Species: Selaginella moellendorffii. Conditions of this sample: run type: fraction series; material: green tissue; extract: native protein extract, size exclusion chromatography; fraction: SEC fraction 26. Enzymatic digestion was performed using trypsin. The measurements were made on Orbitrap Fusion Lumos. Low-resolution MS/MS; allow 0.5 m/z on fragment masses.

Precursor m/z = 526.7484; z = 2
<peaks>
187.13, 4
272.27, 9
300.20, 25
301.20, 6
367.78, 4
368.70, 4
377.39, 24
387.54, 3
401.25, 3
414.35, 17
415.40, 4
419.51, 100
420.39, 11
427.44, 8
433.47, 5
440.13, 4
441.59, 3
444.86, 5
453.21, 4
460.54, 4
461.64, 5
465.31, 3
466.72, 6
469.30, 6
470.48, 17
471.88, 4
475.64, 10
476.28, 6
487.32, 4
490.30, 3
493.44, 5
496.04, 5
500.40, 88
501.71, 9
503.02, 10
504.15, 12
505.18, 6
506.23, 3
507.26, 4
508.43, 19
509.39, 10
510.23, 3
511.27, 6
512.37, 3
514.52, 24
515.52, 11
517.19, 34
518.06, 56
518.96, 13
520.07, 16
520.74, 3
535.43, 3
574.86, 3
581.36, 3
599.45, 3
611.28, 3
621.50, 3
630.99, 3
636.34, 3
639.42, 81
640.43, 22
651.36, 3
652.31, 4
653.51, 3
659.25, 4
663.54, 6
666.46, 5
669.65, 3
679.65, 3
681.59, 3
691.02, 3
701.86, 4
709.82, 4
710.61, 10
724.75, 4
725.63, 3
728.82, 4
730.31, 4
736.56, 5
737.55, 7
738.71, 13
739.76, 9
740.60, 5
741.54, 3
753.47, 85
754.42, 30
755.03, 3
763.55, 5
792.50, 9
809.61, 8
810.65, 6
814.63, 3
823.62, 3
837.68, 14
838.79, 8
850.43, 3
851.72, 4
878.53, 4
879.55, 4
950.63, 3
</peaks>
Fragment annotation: 272.27 a2 or y2-H2O, 300.20 b2, 377.39 y6²⁺, 414.35 b3, 415.40 b3 isotope, 427.44 y3, 470.48 y7²⁺, 493.44 b4-H2O, 511.27 b4, 518.06 precursor-H2O²⁺, 639.42 y5, 640.43 y5 isotope, 753.47 y6, 754.42 y6 isotope, 763.55 b6, 878.53 b7
Peptide candidates:
* LWNPDHDR (99%)
Mods: none
Formula: C46H65N15O14
Calculated monoisotopic mass: 1051.4835 Da
Error: -1.2 ppm
Share of listed intensity explained: 37%
Organism: Selaginella moellendorffii
Neutral mass: 1051.482 Da
Residues whose order the peaks leave open: none